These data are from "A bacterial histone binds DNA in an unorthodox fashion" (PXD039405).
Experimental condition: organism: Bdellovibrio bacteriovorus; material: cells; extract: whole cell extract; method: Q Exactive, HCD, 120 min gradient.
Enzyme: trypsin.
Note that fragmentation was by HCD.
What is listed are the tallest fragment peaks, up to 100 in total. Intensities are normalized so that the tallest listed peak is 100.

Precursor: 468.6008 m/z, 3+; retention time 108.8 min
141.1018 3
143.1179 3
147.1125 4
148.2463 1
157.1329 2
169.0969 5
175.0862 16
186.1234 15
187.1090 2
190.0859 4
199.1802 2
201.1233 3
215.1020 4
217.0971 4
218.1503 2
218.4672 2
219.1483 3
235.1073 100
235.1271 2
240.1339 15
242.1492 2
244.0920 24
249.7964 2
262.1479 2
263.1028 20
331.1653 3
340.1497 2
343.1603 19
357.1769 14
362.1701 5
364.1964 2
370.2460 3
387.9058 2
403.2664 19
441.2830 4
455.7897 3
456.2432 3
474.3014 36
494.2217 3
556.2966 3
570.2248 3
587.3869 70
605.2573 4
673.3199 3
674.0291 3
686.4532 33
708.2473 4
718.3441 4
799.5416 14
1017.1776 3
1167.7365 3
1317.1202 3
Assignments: 147.1125 y1 +K; 218.1503 y2 +A; 403.2664 y3 +K[Carbamidomethyl]; 474.3014 y4 +A; 587.3869 y5 +L; 686.4532 y6 +V; 799.5416 y7 +L; 263.1028 b2 +DF; 362.1701 b3 +V; 605.2573 b5 +DQ; 718.3441 b6 +L; 201.1233 y2-NH3; 455.7897 y8-NH3++; 235.1073 a2; 187.1090 internal-VD-CO; 215.1020 internal-VD; 242.1492 internal-QL; 244.0920 internal-DQ; 343.1603 internal-VDQ; 357.1769 internal-DQL; 370.2460 internal-LAK[Carbamidomethyl]; 441.2830 internal-LAK[Carbamidomethyl]A; 456.2432 internal-VDQL
Hits:
- DFVDQLVLAK[Carbamidomethyl]AK 90%
PTMs: carbamidomethylation on K10
Theoretical neutral mass: 1402.7820 Da
Intensity explained: 77%
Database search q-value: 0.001
From protein: Aconitate hydratase A (B9G79_05435, A0A1Z3N6I1)
Taxon: Bdellovibrio bacteriovorus
Observed mass: 1402.781 Da
Stretches of unproven order: D1-F2, D4-Q5